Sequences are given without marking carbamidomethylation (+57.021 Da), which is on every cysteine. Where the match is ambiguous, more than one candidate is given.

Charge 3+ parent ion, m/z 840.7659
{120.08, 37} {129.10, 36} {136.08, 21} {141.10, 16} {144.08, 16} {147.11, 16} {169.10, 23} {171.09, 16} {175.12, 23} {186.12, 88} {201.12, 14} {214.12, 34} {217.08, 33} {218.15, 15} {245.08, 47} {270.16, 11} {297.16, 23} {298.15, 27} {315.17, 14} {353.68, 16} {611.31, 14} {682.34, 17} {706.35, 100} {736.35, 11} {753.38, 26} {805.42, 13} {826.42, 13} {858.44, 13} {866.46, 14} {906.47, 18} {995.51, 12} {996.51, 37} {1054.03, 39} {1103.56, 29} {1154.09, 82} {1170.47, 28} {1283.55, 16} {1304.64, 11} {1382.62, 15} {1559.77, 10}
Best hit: NVTVDYIRPASPATETVPAFSER - 99%
Formula: C111H174N30O37 | Calculated mass: 2519.2656 Da | Error: +4.1 ppm | Backbone bonds with an ion: 10 of 22 | From protein: Staphylococcal nuclease domain-containing protein 1 (SND1, Q7KZF4) | Position in protein: 416-438 | Taxon: Homo sapiens | Neutral mass: 2519.276 Da | Residues whose order the peaks leave open: N1-V2, Y6-R8, P9-S11, P12-E15, P18-E22
Peak assignments:
{120.08, 37}(F immonium) {129.10, 36}(none) {136.08, 21}(Y immonium) {141.10, 16}(int(PA-CO)) {144.08, 16}(none) {147.11, 16}(none) {169.10, 23}(int(PA)) {171.09, 16}(none) {175.12, 23}(y1) {186.12, 88}(a2) {201.12, 14}(int(VT)) {214.12, 34}(b2) {217.08, 33}(int(SE)) {218.15, 15}(none) {245.08, 47}(none) {270.16, 11}(none) {297.16, 23}(b3-H2O) {298.15, 27}(none) {315.17, 14}(b3) {353.68, 16}(y6 2+) {611.31, 14}(none) {682.34, 17}(none) {706.35, 100}(y6) {736.35, 11}(none) {753.38, 26}(none) {805.42, 13}(none) {826.42, 13}(none) {858.44, 13}(b16 2+) {866.46, 14}(none) {906.47, 18}(y8) {995.51, 12}(none) {996.51, 37}(y18 2+) {1054.03, 39}(y19 2+) {1103.56, 29}(y20 2+) {1154.09, 82}(y21 2+) {1170.47, 28}(none) {1283.55, 16}(none) {1304.64, 11}(y12) {1382.62, 15}(none) {1559.77, 10}(y15)

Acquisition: The sample originates from Homo sapiens. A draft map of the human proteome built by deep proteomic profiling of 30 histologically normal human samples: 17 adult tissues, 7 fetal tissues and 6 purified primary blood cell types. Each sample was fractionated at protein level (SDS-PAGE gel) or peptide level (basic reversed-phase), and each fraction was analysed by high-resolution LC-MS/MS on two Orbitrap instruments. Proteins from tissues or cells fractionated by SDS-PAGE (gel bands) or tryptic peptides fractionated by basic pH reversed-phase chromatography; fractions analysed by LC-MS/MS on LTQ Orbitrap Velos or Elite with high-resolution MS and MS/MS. Fragmentation method: HCD.